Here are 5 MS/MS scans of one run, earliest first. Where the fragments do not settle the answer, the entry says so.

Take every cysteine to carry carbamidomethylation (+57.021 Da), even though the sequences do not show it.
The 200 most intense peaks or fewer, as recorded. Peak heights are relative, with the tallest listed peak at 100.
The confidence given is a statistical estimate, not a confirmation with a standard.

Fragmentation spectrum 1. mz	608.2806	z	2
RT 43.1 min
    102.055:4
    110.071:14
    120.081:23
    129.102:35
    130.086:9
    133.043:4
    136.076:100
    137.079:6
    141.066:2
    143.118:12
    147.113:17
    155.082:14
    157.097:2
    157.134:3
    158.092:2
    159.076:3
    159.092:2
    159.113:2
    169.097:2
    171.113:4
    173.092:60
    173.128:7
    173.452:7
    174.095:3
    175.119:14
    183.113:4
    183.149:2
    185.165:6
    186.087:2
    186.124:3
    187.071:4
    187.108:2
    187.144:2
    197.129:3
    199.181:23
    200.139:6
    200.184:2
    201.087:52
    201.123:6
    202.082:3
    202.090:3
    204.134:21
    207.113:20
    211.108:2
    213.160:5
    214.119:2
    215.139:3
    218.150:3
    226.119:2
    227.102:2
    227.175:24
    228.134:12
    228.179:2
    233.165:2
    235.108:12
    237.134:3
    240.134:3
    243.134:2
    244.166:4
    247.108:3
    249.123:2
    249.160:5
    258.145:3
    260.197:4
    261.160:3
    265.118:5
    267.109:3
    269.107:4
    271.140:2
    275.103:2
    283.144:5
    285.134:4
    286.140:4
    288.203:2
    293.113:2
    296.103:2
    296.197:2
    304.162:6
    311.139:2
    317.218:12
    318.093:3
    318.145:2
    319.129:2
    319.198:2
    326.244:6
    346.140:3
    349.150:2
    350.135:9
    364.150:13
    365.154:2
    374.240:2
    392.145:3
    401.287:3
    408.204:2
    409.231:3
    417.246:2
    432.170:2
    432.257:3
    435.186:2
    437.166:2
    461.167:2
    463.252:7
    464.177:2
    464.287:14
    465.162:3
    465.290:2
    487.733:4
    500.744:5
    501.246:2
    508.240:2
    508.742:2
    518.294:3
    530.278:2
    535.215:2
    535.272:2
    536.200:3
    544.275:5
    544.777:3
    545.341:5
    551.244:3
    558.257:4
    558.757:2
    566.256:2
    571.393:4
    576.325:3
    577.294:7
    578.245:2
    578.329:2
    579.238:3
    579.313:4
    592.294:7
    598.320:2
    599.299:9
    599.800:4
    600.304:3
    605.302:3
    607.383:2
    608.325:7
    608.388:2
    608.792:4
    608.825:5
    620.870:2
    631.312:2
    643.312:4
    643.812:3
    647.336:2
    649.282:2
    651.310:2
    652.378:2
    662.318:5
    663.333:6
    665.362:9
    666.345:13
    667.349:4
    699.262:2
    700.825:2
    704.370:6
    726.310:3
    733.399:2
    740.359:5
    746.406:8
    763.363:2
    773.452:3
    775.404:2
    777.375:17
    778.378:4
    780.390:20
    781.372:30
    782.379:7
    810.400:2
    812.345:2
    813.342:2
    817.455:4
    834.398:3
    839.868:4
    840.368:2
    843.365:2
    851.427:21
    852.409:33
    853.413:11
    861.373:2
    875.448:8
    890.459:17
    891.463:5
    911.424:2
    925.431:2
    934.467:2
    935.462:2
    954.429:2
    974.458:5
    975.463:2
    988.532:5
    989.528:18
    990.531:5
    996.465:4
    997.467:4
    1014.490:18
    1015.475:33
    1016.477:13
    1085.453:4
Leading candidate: AEYADSN[+0.9840]FLGK (near certain)
Order not fixed by the main ion series: A1-E2
Assigned peaks: [(102.055, "E immonium"), (120.081, "F immonium"), (129.102, "y1-H2O"), (130.086, "y1-NH3"), (136.076, "Y immonium"), (137.079, "Y immonium 13C"), (143.118, "LG-CO internal"), (147.113, "y1"), (159.076, "AD-CO internal"), (171.113, "LG internal"), (173.092, "a2"), (174.095, "a2 13C"), (186.124, "y2-H2O"), (187.071, "AD internal"), (187.108, "y2-NH3"), (201.087, "b2"), (202.090, "b2 13C"), (204.134, "y2"), (207.113, "YA-CO internal"), (233.165, "FL-CO internal"), (235.108, "YA internal"), (261.160, "FL internal"), (265.118, "EY-CO internal"), (275.103, "EY-H2O internal"), (293.113, "EY internal"), (317.218, "y3"), (318.093, "DSN[+0.9840] internal"), (346.140, "b3-H2O"), (350.135, "YAD internal"), (364.150, "b3"), (365.154, "b3 13C"), (435.186, "b4"), (437.166, "YADS internal"), (464.287, "y4"), (465.162, "DSN[+0.9840]F internal"), (465.290, "y4 13C"), (508.240, "y9^2+"), (579.313, "y5"), (666.345, "y6"), (667.349, "y6 13C"), (763.363, "y7-H2O"), (781.372, "y7"), (782.379, "y7 13C"), (834.398, "y8-H2O"), (852.409, "y8"), (853.413, "y8 13C"), (1015.475, "y9"), (1016.477, "y9 13C")]

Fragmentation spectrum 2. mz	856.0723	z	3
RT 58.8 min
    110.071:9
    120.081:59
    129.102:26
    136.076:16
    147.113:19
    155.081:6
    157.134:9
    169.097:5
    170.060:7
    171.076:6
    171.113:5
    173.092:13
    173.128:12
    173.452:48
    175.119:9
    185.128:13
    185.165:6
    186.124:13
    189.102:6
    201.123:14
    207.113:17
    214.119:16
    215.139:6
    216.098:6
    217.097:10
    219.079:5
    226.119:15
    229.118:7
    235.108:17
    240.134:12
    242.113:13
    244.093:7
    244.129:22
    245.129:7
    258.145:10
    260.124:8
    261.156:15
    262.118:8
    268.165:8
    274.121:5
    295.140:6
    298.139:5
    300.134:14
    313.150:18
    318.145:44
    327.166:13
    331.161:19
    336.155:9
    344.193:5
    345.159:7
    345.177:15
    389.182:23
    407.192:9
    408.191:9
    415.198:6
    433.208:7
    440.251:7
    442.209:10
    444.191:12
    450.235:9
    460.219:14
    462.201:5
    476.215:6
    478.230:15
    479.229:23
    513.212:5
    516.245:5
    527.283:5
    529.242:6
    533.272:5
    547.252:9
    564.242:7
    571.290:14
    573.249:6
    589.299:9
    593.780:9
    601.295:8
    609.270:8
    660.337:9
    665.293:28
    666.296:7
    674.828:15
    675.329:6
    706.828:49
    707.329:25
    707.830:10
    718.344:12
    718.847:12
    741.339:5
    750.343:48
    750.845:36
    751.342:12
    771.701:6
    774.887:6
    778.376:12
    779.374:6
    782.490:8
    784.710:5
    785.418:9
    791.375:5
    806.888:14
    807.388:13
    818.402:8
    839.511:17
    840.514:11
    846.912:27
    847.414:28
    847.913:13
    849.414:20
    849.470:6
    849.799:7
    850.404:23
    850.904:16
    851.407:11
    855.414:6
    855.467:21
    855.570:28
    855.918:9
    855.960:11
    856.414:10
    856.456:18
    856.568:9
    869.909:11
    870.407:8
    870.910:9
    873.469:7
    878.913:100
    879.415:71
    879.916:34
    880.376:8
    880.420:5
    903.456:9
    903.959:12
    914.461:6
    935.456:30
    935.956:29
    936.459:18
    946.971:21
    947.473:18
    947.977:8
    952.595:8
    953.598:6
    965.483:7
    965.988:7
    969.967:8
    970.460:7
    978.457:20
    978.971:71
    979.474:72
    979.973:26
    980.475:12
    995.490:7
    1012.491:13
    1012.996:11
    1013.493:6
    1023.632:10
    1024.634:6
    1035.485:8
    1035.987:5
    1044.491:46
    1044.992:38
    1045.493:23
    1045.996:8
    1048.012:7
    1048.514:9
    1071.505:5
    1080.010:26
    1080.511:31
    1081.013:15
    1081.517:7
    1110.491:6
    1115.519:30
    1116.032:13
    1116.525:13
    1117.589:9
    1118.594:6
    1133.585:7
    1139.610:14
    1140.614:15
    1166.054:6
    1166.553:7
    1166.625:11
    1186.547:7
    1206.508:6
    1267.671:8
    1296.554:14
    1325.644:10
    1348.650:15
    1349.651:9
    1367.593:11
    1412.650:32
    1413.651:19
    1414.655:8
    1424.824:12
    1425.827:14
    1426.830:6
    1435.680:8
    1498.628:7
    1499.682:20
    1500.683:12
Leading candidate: FSTAAMSLGSISPEAHEALGEAM[+15.9949]NK at M+1 (near certain)
Order not fixed by the main ion series: F1-S2, P13-E14, G20-E21
Assigned peaks: [(110.071, "H immonium"), (120.081, "F immonium"), (129.102, "y1-H2O"), (147.113, "y1"), (155.081, "TA-H2O internal"), (157.134, "AL-CO internal"), (171.113, "LG internal"), (173.092, "TA internal"), (173.128, "SL-CO internal"), (185.128, "AL internal"), (201.123, "SL internal"), (207.113, "a2"), (217.097, "b2-H2O"), (219.079, "MS internal"), (235.108, "b2"), (240.134, "SLG-H2O internal"), (242.113, "STA-H2O internal"), (244.129, "y2-NH3"), (258.145, "SLG internal"), (260.124, "STA internal"), (261.156, "y2"), (274.121, "AAM internal"), (298.139, "PEA internal"), (318.145, "b3-H2O"), (331.161, "STAA internal"), (336.155, "b3"), (344.193, "y3-CH4SO"), (345.177, "SLGS internal"), (389.182, "b4-H2O"), (407.192, "b4"), (408.191, "y3"), (450.235, "a5"), (460.219, "b5-H2O"), (462.201, "y4-NH3"), (478.230, "b5"), (479.229, "y4"), (564.242, "PEAHE internal"), (593.780, "y11^2+"), (601.295, "y6-CH4SO"), (609.270, "b6"), (665.293, "y6"), (666.296, "y6 13C"), (674.828, "y13-CH4SO^2+"), (675.329, "y13-CH4SO^2+ 13C"), (706.828, "y13^2+"), (707.329, "y13^2+ 13C"), (707.830, "y13^2+ 13C2"), (718.344, "y14-CH4SO^2+"), (718.847, "y14-CH4SO^2+ 13C"), (741.339, "y14-H2O^2+"), (750.343, "y14^2+"), (750.845, "y14^2+ 13C"), (751.342, "y14^2+ 13C2"), (774.887, "y15-CH4SO^2+"), (778.376, "y7"), (779.374, "y7 13C"), (785.418, "y8-CH4SO"), (791.375, "b8-H2O"), (806.888, "y15^2+"), (807.388, "y15^2+ 13C"), (818.402, "y16-CH4SO^2+"), (846.912, "y17-CH4SO^2+"), (847.414, "y17-CH4SO^2+ 13C"), (847.913, "y17-CH4SO^2+ 13C2"), (849.414, "y8"), (850.404, "y16^2+"), (850.904, "y16^2+ 13C"), (851.407, "y16^2+ 13C2"), (869.909, "y17-H2O^2+"), (870.407, "y17-H2O^2+ 13C"), (870.910, "y17-H2O^2+ 13C2"), (878.913, "y17^2+"), (879.415, "y17^2+ 13C"), (879.916, "y17^2+ 13C2"), (880.420, "y17^2+ 13C3"), (903.456, "y18-CH4SO^2+"), (903.959, "y18-CH4SO^2+ 13C"), (914.461, "y9-CH4SO"), (935.456, "y18^2+"), (935.956, "y18^2+ 13C"), (936.459, "y18^2+ 13C2"), (946.971, "y19-CH4SO^2+"), (947.473, "y19-CH4SO^2+ 13C"), (947.977, "y19-CH4SO^2+ 13C2"), (969.967, "y19-H2O^2+"), (970.460, "y19-H2O^2+ 13C"), (978.457, "y9"), (978.971, "y19^2+"), (979.474, "y19^2+ 13C"), (979.973, "y19^2+ 13C2"), (980.475, "y19^2+ 13C3"), (1012.491, "y20-CH4SO^2+"), (1012.996, "y20-CH4SO^2+ 13C"), (1013.493, "y20-CH4SO^2+ 13C2"), (1035.485, "y20-H2O^2+"), (1035.987, "y20-H2O^2+ 13C"), (1044.491, "y20^2+"), (1044.992, "y20^2+ 13C"), (1045.493, "y20^2+ 13C2"), (1045.996, "y20^2+ 13C3"), (1048.012, "y21-CH4SO^2+"), (1048.514, "y21-CH4SO^2+ 13C"), (1071.505, "y21-NH3^2+"), (1080.010, "y21^2+"), (1080.511, "y21^2+ 13C"), (1081.013, "y21^2+ 13C2"), (1081.517, "y21^2+ 13C3"), (1115.519, "y10"), (1116.525, "y10 13C"), (1166.054, "y23^2+"), (1166.553, "y23^2+ 13C"), (1186.547, "y11"), (1348.650, "y13-CH4SO"), (1349.651, "y13-CH4SO 13C"), (1412.650, "y13"), (1413.651, "y13 13C"), (1414.655, "y13 13C2"), (1435.680, "y14-CH4SO"), (1499.682, "y14"), (1500.683, "y14 13C")]

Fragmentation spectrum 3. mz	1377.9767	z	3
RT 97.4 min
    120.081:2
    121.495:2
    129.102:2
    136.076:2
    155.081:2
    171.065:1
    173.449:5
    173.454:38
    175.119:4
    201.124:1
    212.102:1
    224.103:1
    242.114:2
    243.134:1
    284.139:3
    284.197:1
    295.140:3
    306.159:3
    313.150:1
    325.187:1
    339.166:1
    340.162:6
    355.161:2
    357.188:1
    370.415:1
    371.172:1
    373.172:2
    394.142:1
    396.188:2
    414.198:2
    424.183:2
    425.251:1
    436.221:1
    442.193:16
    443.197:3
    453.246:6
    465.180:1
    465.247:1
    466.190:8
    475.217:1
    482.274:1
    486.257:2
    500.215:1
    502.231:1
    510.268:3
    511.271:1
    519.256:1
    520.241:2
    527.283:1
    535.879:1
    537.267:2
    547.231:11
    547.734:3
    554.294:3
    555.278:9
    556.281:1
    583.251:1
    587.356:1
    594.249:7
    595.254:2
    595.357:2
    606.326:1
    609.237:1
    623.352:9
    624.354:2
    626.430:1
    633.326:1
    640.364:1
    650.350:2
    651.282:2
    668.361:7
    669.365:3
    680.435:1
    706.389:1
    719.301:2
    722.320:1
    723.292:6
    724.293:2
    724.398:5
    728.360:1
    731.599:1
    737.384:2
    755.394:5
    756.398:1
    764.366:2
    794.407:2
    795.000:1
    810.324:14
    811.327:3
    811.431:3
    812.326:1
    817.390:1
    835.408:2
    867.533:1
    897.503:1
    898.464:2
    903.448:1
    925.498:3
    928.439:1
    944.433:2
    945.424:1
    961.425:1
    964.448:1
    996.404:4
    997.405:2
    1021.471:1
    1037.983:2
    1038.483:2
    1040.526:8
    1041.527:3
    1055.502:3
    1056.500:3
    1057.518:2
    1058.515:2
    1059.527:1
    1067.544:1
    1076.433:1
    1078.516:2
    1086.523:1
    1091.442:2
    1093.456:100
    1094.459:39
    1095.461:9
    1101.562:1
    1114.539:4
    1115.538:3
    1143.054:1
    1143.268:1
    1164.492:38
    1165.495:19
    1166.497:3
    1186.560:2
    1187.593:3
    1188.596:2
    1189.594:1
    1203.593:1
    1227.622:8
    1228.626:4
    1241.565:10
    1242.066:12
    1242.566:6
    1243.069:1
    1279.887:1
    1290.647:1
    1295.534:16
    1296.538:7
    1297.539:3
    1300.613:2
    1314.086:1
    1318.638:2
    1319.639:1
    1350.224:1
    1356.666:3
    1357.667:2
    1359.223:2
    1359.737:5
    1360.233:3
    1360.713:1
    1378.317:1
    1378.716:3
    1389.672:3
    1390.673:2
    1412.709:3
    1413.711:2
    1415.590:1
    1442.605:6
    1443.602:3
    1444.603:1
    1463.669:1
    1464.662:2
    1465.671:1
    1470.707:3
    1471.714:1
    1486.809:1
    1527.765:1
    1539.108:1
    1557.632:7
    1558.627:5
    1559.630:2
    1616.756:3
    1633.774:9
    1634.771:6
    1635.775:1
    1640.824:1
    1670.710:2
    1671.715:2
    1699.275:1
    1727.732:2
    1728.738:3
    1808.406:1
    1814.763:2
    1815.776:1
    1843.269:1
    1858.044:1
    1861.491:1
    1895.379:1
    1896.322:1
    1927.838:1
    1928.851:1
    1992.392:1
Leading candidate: GLPGGQITSSSEIENYP[+15.9949]GSAEILSGLDFMAPWSEQCMR at M+1 (very likely)
Order not fixed by the main ion series: G1-G4, G5-Q6, S11-E12, P17-I22
Assigned peaks: [(120.081, "F immonium"), (136.076, "Y immonium"), (155.081, "PG internal"), (175.119, "y1"), (201.124, "LS internal"), (212.102, "PGG internal"), (243.134, "EI internal"), (284.139, "PW internal"), (306.159, "y2"), (325.187, "b4"), (340.162, "PGGQ internal"), (371.172, "PWS internal"), (373.172, "SGLD internal"), (394.142, "DFM internal"), (453.246, "PGGQI internal"), (465.180, "DFMA internal"), (466.190, "y3"), (482.274, "a6"), (500.215, "PWSE internal"), (510.268, "b6"), (511.271, "b6 13C"), (520.241, "IENY internal"), (547.231, "y8^2+"), (547.734, "y8^2+ 13C"), (554.294, "PGGQIT internal"), (594.249, "y4"), (595.254, "y4 13C"), (595.357, "a7"), (606.326, "b7-NH3"), (623.352, "b7"), (624.354, "b7 13C"), (706.389, "b8-H2O"), (723.292, "y5"), (724.293, "y5 13C"), (724.398, "b8"), (794.407, "b9-NH3"), (810.324, "y6"), (811.327, "y6 13C"), (811.431, "b9"), (812.326, "y6 13C2"), (898.464, "b10"), (996.404, "y7"), (997.405, "y7 13C"), (1076.433, "y8-NH3"), (1093.456, "y8"), (1094.459, "y8 13C"), (1095.461, "y8 13C2"), (1114.539, "b12"), (1115.538, "b12 13C"), (1164.492, "y9"), (1165.495, "y9 13C"), (1166.497, "y9 13C2"), (1227.622, "b13"), (1228.626, "b13 13C"), (1295.534, "y10"), (1296.538, "y10 13C"), (1297.539, "y10 13C2"), (1356.666, "b14"), (1357.667, "b14 13C"), (1442.605, "y11"), (1443.602, "y11 13C"), (1444.603, "y11 13C2"), (1470.707, "b15"), (1471.714, "b15 13C"), (1557.632, "y12"), (1558.627, "y12 13C"), (1559.630, "y12 13C2"), (1616.756, "b16-NH3"), (1633.774, "b16"), (1634.771, "b16 13C"), (1635.775, "b16 13C2"), (1670.710, "y13"), (1671.715, "y13 13C"), (1727.732, "y14"), (1728.738, "y14 13C"), (1814.763, "y15"), (1815.776, "y15 13C"), (1927.838, "y16"), (1928.851, "y16 13C")]

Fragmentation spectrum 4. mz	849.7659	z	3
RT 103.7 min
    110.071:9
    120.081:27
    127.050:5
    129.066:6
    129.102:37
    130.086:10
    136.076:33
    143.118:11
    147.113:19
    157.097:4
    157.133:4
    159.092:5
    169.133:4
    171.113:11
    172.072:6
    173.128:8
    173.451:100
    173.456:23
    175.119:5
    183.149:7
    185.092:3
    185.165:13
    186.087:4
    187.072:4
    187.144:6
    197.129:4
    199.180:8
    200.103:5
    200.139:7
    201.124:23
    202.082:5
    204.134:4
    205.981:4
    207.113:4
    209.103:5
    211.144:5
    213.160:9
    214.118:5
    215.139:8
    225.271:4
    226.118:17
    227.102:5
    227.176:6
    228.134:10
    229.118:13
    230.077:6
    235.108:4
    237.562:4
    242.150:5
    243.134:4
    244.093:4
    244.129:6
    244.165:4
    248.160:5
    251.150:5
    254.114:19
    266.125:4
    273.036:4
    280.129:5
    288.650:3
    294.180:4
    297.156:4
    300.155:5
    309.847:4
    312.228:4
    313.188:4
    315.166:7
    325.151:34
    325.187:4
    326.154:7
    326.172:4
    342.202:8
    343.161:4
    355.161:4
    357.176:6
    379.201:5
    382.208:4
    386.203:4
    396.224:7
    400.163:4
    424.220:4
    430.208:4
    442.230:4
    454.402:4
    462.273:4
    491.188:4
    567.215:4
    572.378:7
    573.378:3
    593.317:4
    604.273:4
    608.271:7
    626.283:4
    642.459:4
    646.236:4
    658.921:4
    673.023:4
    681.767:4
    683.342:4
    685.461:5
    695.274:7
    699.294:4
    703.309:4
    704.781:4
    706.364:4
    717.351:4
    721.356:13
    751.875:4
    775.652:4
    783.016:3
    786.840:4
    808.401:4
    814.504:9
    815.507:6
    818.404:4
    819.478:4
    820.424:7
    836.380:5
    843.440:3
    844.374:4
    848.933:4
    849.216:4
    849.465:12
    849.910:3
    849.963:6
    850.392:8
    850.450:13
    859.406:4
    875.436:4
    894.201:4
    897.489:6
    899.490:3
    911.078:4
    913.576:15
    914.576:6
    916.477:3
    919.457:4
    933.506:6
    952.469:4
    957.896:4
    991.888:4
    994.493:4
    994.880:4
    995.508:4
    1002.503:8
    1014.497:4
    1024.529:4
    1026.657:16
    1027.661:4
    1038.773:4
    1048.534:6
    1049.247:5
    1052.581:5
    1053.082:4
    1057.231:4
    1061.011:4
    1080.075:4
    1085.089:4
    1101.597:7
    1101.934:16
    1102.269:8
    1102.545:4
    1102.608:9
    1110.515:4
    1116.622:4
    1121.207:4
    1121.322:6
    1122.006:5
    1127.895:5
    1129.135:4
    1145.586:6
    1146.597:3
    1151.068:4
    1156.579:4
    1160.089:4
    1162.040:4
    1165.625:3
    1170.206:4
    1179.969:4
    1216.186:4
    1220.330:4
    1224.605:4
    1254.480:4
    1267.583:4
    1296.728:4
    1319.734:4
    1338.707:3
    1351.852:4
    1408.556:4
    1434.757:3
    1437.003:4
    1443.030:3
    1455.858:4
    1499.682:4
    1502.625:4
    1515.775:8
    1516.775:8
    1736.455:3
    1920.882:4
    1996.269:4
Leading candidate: DINDSYGHTMGDTILVELAQLIK at M+1 (very likely)
Order not fixed by the main ion series: D1-I2, D4-I14, A19-Q20
Assigned peaks: [(110.071, "H immonium"), (129.102, "y1-H2O"), (130.086, "y1-NH3"), (136.076, "Y immonium"), (147.113, "y1"), (187.144, "y3^2+"), (201.124, "a2"), (229.118, "b2"), (313.188, "LAQ internal"), (315.166, "a3"), (325.151, "b3-H2O"), (326.154, "b3-H2O 13C"), (342.202, "LVE internal"), (343.161, "b3"), (442.230, "ELAQ internal"), (572.378, "y5"), (573.378, "y5 13C"), (685.461, "y6"), (695.274, "b13-H2O^2+"), (814.504, "y7"), (815.507, "y7 13C"), (913.576, "y8"), (914.576, "y8 13C"), (1026.657, "y9"), (1027.661, "y9 13C"), (1151.068, "y21-NH3^2+"), (1502.625, "b14-H2O")]

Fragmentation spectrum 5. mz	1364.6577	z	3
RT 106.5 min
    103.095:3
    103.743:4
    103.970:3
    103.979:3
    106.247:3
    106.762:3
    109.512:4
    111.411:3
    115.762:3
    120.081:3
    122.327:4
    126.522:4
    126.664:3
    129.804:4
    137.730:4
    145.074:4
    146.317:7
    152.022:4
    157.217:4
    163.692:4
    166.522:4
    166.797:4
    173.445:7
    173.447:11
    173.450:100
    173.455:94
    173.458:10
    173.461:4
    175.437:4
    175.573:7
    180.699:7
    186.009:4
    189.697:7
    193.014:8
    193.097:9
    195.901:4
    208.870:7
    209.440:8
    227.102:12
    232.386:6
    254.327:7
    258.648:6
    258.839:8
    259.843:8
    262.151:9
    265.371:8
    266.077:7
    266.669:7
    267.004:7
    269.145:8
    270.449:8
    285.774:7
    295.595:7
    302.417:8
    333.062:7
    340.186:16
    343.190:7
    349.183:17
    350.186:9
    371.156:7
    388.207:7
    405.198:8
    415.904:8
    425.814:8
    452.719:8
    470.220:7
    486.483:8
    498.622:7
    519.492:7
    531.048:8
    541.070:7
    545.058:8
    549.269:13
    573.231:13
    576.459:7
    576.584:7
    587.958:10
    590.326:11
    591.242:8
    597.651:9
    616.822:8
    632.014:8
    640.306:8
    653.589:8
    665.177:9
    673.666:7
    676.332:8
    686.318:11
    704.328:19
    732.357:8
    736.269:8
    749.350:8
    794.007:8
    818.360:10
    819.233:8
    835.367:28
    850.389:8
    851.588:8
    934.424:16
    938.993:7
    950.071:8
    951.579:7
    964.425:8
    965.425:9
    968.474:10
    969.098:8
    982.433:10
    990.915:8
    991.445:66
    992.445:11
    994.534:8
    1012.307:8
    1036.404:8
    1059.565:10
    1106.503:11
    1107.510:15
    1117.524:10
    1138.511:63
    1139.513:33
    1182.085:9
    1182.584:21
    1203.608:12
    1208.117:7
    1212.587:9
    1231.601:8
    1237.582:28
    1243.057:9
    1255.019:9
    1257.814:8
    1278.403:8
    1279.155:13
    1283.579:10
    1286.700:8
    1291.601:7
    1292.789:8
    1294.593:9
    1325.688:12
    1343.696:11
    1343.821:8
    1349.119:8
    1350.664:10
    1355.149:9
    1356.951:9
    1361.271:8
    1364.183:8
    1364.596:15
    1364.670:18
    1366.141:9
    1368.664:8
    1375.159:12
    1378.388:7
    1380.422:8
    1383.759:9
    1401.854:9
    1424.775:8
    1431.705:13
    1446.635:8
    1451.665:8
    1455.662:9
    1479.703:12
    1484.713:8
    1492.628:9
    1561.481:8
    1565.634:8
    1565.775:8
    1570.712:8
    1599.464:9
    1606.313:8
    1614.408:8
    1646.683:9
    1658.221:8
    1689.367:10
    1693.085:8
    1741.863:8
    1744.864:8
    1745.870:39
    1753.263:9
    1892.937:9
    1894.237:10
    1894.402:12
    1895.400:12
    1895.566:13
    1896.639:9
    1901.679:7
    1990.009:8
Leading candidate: CTIDTLLENGILPIIN[+0.9840]ENDATATEELVFGDNDQLSSR (toss-up); alternatively CTIDTLLENGILPIINEN[+0.9840]DATATEELVFGDNDQLSSR (toss-up)
Assigned peaks (top candidate): [(120.081, "F immonium"), (262.151, "y2"), (349.183, "y3"), (350.186, "y3 13C"), (573.231, "b5-H2O"), (590.326, "y5"), (591.242, "b5"), (676.332, "a6"), (686.318, "b6-H2O"), (704.328, "b6"), (934.424, "y8"), (991.445, "y9"), (992.445, "y9 13C"), (1117.524, "b10"), (1138.511, "y10"), (1139.513, "y10 13C"), (1212.587, "b11-H2O"), (1237.582, "y11"), (1325.688, "b12-H2O"), (1343.696, "b12"), (1350.664, "y12"), (1479.703, "y13")]

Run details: The study's record names Sulfurospirillum multivorans and Sulfurospirillum cavolei NBRC 109482. Proteomics of Sulfurospirillum multivorans and Sulfurospirillum cavolei to study fermentative hydrogen production. Cells were grown on pyruvate alone (fermentation) or pyruvate with fumarate as electron acceptor (respiration), and their proteomes were compared to identify the hydrogenase and enzymes involved in fermentation. Experimental condition: material: cells; extract: crude extract, short SDS gel cleanup. Digest: trypsin. The fragmentation method was HCD, and the measurements were made on Orbitrap Fusion.